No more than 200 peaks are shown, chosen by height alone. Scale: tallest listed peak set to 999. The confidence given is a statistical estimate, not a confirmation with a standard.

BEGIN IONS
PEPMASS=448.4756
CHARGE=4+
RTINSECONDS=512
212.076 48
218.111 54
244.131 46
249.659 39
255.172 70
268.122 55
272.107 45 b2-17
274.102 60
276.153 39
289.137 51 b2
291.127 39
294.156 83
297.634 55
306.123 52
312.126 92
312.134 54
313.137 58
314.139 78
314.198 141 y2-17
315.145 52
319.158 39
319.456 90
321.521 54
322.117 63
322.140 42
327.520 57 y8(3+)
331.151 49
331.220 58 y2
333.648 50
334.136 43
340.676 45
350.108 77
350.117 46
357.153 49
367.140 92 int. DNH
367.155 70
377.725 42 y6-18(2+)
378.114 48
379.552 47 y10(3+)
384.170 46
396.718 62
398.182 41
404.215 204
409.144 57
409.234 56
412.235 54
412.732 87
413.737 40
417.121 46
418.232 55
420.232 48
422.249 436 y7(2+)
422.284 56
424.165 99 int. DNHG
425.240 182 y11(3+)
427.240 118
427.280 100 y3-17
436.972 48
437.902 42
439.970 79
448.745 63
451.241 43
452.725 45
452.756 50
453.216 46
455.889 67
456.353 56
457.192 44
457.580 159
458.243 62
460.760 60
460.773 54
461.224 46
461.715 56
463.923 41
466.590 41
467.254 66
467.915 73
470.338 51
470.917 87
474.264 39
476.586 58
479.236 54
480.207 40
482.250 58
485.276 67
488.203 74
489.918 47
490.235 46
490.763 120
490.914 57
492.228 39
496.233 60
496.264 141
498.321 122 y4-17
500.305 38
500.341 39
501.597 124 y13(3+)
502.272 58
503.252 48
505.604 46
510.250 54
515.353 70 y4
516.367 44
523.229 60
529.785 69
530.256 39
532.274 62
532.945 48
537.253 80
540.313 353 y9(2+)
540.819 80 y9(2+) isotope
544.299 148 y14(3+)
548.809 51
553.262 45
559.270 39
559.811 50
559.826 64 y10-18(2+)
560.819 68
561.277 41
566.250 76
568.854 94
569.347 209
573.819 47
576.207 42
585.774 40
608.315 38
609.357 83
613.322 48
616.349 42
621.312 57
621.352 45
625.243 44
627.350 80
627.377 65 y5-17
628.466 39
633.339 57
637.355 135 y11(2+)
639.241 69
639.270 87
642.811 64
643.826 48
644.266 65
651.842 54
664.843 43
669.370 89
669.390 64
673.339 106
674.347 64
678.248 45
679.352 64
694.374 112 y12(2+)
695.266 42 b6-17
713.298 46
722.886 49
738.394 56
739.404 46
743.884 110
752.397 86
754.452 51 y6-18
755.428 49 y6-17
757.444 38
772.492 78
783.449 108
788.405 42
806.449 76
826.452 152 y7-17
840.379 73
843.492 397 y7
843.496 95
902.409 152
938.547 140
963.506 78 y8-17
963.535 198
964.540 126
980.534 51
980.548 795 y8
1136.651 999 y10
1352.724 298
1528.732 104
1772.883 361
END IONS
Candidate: C(cam)KDNHGVHAQEALRR
ID confidence: 0.99
Close rivals: -
Mods: carbamidomethylation on C1
Matched intensity: 34%
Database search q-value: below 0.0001
Residues the ladder does not order: A9-E11, A12-L13

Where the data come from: Species sampled: Arabidopsis thaliana. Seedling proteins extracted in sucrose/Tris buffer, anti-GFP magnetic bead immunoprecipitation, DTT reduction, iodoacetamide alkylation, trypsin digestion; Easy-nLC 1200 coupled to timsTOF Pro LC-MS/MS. Conditions of this sample: material: seedlings; time: 10 days; extract: anti-GFP immunoprecipitation. Protein cleavage by trypsin. Fragmentation by CID; spectra measured on timsTOF Pro.